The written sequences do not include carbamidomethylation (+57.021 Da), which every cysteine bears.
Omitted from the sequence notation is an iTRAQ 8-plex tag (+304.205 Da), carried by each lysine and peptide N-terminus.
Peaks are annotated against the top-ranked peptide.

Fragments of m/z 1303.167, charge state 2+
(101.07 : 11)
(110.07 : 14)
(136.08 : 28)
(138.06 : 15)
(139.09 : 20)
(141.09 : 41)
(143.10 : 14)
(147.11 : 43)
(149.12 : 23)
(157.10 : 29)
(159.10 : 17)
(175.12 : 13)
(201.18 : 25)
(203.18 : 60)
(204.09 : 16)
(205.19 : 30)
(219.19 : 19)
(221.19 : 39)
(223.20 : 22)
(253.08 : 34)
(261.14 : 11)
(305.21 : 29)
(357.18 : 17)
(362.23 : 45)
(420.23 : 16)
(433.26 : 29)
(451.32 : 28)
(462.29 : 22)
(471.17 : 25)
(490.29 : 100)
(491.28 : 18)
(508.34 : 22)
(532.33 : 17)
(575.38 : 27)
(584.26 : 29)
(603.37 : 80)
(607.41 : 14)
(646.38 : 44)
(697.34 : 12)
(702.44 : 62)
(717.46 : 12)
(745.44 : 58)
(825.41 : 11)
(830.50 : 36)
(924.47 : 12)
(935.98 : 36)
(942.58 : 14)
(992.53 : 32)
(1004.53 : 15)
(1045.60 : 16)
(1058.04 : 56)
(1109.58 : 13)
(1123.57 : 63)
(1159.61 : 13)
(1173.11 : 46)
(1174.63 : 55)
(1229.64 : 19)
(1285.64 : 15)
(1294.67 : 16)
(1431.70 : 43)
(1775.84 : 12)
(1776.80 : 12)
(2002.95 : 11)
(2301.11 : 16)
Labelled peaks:
y2: 261.14
y12: 1431.70
y15: 1775.84
y17: 2002.95
b1: 362.23
b2: 490.29
b3: 603.37
b4: 702.44
b5: 830.50
b7: 1045.60
b8: 1174.63
b14 2+: 935.98
b15 2+: 992.53
b16 2+: 1058.04
b17 2+: 1123.57
b18 2+: 1173.11
b19 2+: 1229.64
a2: 462.29
a3: 575.38
p-NH3 2+: 1294.67
Imm-Q: 101.07
Proposed peptides:
1. GQIVQSQEPANREEIMMVLE, 0.99
PTMs: only the fixed ones
Molecular formula: C103[13C]7H185N30[15N]O37S2
Theoretical neutral mass: 2604.3194 Da
Intensity explained: 45%
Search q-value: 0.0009
Precursor neutral mass: 2604.319 Da
Cleavage: one end was not made by the enzyme
Order not shown by the fragments: S6-Q7, P9-E14

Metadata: Sample source (organism): Penaeus vannamei. Recorded for this sample: material: hepatopancreas; treatment: white spot syndrome virus infection; time: 12 h post infection. Enzyme: trypsin. The instrument used was Q Exactive HF.